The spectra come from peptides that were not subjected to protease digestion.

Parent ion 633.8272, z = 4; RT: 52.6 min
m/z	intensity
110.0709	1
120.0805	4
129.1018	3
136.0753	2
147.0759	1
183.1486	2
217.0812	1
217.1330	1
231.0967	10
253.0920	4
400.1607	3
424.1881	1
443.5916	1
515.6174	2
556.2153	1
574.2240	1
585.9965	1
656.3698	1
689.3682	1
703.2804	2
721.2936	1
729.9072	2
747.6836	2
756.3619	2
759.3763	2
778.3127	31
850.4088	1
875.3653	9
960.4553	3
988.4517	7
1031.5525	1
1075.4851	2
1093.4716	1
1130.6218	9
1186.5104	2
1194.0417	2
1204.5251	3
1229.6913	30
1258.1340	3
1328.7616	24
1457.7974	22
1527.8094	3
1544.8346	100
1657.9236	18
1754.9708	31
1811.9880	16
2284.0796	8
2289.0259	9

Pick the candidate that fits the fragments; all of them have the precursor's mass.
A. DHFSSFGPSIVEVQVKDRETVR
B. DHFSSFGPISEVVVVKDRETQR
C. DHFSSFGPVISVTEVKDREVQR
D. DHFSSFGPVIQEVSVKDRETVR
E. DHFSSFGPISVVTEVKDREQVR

Select B (DHFSSFGPISEVVVVKDRETQR). Ion types: b and y; matched: 13 for A, 21 for B, 9 for C, 9 for D and 14 for E.

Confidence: secure
Ion assignments:
110.0709,immonium H
120.0805,immonium F
217.0812,internal SE
231.0967,internal ET
253.0920,b2
400.1607,b3
443.5916,y11³⁺
515.6174,y13³⁺
556.2153,b5-H2O
574.2240,b5
656.3698,y11-NH3²⁺
689.3682,y5
703.2804,b6-H2O
721.2936,b6
778.3127,b7
875.3653,b8
960.4553,a9
988.4517,b9
1031.5525,y8
1075.4851,b10
1130.6218,y9
1186.5104,b11-H2O
1204.5251,b11
1229.6913,y10
1328.7616,y11
1457.7974,y12
1527.8094,y13-NH3
1544.8346,y13
1657.9236,y14
1754.9708,y15
1811.9880,y16